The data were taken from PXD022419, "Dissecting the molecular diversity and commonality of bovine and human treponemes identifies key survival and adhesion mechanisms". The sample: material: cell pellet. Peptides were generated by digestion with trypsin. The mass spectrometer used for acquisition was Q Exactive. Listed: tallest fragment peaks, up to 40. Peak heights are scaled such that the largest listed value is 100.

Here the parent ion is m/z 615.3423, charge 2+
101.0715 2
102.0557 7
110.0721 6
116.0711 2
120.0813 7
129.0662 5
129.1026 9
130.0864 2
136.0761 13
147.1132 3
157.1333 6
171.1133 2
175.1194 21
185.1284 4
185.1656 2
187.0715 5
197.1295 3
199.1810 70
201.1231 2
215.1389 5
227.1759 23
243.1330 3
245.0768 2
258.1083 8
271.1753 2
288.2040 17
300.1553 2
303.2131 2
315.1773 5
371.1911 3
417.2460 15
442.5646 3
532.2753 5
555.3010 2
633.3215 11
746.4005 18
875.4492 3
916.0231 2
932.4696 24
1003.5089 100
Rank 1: LIAGELTDELR, almost certain
Modified residues: none
Formula: C53H92N14O19
Calculated mass: 1228.6663 Da
Precursor error: +3.0 ppm
Explained intensity: 86%
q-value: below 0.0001
Protein: DUF2225 domain-containing protein (FUT82_13535, A0A0B7GZ90)
Position in protein: 45-55
Matched peaks: 175.12 y1, 288.20 y2, 417.25 y3, 532.28 y4, 633.32 y5, 746.40 y6, 875.45 y7, 932.47 y8, 1003.51 y9, 227.18 b2, 271.18 y2-NH3, 199.18 a2, 101.07 int. AG-CO, 129.07 int. AG, 157.13 int. IA-CO, 185.13 int. IA, 187.07 int. GE, 197.13 int. LT-H2O, 215.14 int. LT, 243.13 int. EL, 245.08 int. DE, 258.11 int. AGE, 300.16 int. GEL, 371.19 int. IAGE, 102.06 imm E